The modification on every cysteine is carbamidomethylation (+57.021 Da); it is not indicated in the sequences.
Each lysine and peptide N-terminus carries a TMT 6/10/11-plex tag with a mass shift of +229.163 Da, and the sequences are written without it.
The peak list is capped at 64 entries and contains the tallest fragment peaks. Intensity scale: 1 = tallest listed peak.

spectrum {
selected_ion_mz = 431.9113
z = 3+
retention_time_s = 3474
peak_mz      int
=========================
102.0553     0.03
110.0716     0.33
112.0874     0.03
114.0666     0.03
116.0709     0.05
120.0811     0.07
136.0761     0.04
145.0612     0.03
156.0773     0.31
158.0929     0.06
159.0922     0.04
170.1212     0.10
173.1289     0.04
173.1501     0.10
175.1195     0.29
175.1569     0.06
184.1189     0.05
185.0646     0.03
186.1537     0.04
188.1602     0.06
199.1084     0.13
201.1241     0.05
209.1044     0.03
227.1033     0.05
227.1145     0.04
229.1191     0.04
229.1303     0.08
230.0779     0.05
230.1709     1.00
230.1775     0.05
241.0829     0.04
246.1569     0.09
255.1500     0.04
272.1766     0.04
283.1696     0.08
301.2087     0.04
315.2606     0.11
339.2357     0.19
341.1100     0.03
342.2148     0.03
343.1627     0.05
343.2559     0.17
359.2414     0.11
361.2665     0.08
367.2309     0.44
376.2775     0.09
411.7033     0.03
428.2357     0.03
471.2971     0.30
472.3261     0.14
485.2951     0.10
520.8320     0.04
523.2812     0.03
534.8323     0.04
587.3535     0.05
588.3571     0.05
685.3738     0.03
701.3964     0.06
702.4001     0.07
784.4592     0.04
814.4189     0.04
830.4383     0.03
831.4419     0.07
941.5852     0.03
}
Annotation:
175.1195 y1
246.1569 y2
359.2414 y3
472.3261 y4
587.3535 y5
701.3964 y6
830.4383 y7
367.2309 b1
184.1189 b1++
411.7033 b5++
158.0929 y1-NH3
229.1303 y2-NH3
342.2148 y3-NH3
339.2357 a1
343.1627 internal NDL
102.0553 imm(E)
110.0716 imm(H)
112.0874 imm(R-NH3)
230.1709 tag ion
Best hit: HPENDLLAR
Match probability: 0.99
Mods: only the fixed ones; Elemental formula: C53[13C]4H93N16[15N]O17; Monoisotopic mass: 1292.7040 Da; Mass error: +6.2 ppm; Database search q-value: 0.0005; Source protein: Beta-lactamase domain protein (Dhaf_3308, B8G2H6); Residues: 344-352; Organism: Desulfitobacterium hafniense; Stretches of unproven order: none

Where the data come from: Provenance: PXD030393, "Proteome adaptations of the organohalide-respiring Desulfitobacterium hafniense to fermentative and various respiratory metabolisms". The origin of the sample is Desulfitobacterium hafniense DCB-2. Protease for the digest: trypsin. Note that the data were acquired on Orbitrap Fusion Lumos with HCD fragmentation.